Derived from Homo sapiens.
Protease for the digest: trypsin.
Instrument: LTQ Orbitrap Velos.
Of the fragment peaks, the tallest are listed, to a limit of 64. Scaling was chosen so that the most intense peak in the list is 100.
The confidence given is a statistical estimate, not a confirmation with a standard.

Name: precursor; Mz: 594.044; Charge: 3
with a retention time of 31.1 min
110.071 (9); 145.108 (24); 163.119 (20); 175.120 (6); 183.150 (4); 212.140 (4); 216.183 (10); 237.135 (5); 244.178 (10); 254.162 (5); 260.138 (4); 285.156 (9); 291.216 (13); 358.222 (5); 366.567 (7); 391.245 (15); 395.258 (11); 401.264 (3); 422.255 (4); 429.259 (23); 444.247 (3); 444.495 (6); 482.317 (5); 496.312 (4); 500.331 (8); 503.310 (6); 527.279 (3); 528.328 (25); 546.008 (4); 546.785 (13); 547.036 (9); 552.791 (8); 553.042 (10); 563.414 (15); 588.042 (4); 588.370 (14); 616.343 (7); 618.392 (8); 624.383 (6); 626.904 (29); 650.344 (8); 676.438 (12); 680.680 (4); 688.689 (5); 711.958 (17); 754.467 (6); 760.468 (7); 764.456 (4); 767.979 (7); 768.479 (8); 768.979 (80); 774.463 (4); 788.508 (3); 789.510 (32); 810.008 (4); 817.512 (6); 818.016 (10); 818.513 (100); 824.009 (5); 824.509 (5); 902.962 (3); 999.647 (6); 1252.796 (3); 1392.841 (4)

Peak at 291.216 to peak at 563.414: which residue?
The spacing comes out at 272.198. That corresponds to lysine (K) with an iTRAQ 4-plex tag, residue mass 272.197.

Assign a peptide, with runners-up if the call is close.
* (itraq4)-VNAVPRPIPEK(itraq4)K(itraq4) - 99%

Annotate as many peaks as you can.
[(145.108, "intact tag"), (216.183, "a1"), (244.178, "b1"), (254.162, "int. PR"), (285.156, "int. NAV"), (291.216, "y1"), (358.222, "b2"), (391.245, "b6++"), (395.258, "y4++"), (401.264, "a3"), (429.259, "b3"), (496.312, "b8++"), (500.331, "y6++"), (528.328, "b4"), (563.414, "y2"), (588.042, "prec-H2O+++"), (588.370, "prec-NH3+++"), (618.392, "y8-NH3++"), (626.904, "y8++"), (676.438, "y9++"), (711.958, "y10++"), (760.468, "y11-NH3++"), (764.456, "b6-NH3"), (768.979, "y11++"), (789.510, "y4"), (999.647, "y6"), (1252.796, "y8")]

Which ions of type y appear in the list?
y1, y2, y4, y6, y8, y9, y10 and y11.

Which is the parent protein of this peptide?
Transmembrane 9 superfamily member 3 (TM9SF3, Q9HD45), residues 430 to 441.